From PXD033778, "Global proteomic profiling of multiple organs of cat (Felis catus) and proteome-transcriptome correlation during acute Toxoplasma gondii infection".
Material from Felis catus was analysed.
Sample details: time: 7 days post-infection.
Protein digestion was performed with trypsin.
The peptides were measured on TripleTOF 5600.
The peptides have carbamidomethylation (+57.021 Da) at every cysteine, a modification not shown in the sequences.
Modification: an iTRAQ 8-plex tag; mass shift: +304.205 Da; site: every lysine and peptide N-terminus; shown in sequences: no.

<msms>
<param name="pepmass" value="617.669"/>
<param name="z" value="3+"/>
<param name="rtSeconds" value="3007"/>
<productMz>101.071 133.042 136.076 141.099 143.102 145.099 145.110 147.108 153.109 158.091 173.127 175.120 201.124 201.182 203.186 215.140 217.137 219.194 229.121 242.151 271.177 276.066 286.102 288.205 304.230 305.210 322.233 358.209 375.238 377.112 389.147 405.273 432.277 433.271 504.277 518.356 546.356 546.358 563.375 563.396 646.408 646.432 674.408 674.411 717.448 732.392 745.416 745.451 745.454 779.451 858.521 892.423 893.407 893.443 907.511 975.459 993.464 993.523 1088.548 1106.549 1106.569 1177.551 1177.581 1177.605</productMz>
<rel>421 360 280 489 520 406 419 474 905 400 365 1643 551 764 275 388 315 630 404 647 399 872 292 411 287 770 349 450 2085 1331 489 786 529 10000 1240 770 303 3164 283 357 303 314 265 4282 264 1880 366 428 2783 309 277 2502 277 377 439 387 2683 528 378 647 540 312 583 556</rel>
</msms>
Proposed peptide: QLQALTCDLESLR (0.99)
Bond coverage: 11 of 12 | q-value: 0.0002 | Observed mass: 1849.985 Da | Order taken from the database: D8-L9
Matched peaks: [(433.271, "b1"), (674.411, "b3"), (993.464, "y8"), (892.423, "y7"), (375.238, "y3"), (732.392, "y6"), (175.120, "y1"), (377.112, "TCD internal"), (504.277, "y4"), (276.066, "CD internal"), (405.273, "a1"), (305.210, "tag ion"), (518.356, "a2"), (242.151, "LQ internal"), (1106.549, "y9"), (1177.581, "y10"), (201.124, "SL internal"), (389.147, "CDL internal"), (358.209, "y3-NH3"), (745.451, "b4"), (101.071, "imm(Q)"), (288.205, "y2"), (158.091, "y1-NH3"), (271.177, "y2-NH3"), (215.140, "LT internal"), (975.459, "y8-H2O"), (1088.548, "y9-H2O"), (173.127, "SL-CO internal"), (133.042, "imm(C(cam))"), (546.356, "b2"), (646.408, "a3"), (858.521, "b5")]